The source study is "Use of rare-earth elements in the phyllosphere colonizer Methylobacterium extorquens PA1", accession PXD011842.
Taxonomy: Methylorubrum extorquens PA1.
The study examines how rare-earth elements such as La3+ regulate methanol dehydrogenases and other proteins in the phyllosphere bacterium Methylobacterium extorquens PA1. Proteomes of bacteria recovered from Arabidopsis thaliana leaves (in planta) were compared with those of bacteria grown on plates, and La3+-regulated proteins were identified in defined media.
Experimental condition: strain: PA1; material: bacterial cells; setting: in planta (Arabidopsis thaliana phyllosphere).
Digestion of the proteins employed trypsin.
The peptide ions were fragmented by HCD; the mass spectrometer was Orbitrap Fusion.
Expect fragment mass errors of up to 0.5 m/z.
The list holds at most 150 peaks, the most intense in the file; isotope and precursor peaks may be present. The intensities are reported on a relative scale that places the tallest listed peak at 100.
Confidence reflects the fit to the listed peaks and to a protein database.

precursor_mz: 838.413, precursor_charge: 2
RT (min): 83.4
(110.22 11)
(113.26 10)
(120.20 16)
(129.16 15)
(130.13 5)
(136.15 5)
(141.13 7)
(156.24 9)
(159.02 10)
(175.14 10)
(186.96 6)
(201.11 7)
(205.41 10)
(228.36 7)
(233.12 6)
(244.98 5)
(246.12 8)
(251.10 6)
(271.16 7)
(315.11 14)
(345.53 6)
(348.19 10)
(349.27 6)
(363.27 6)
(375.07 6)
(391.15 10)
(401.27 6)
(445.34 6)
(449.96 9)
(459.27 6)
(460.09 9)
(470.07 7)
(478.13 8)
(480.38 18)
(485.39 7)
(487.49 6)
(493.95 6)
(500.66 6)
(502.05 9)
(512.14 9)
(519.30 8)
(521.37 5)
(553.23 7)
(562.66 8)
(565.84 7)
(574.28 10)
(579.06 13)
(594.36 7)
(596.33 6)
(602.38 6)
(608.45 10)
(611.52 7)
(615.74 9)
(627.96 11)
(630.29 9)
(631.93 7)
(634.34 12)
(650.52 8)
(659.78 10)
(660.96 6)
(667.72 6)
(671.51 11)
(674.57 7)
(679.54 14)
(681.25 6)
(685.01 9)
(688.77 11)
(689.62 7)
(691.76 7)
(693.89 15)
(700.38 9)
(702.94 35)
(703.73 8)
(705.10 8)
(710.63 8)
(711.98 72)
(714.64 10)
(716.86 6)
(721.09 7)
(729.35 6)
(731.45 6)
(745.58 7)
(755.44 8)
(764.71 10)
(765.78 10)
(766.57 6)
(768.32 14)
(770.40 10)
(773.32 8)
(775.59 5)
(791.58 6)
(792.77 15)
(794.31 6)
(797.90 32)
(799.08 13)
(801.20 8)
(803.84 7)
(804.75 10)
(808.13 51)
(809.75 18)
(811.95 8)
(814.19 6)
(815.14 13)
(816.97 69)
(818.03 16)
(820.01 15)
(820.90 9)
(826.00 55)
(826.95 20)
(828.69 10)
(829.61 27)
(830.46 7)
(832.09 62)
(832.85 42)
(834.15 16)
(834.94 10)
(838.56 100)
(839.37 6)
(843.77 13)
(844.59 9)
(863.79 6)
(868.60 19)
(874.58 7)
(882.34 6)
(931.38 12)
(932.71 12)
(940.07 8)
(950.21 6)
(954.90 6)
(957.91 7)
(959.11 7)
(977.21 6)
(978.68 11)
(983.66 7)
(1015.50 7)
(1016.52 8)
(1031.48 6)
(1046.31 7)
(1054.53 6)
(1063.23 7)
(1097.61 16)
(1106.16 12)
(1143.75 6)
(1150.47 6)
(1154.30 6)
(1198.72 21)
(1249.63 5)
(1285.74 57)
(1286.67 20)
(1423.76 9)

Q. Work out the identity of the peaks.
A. y1 +R = 175.14 | y4 +SFA = 480.38 | y5 +Q = 608.45 | y6 +F = 755.44 | y7 +L = 868.60 | y8 +D = 983.66 | y9 +N = 1097.61 | y10 +T = 1198.72 | y11 +S = 1285.74 | y12(2+) +H = 711.98 | b1 +[Carbamyl]-P = 141.13 | y12-H2O(2+) = 702.94 | a1 = 113.26 | a3 = 363.27 | precursor-H2O(2+) = 829.61 | imm. H = 110.22 | imm. F = 120.20 | y11 iso1 = 1286.67

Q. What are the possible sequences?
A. {"[Carbamyl]-PLHSTNDLFQSFAR": "fairly high"}

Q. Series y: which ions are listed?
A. y1, y4, y5, y6, y7, y8, y9, y10, y11 and y12.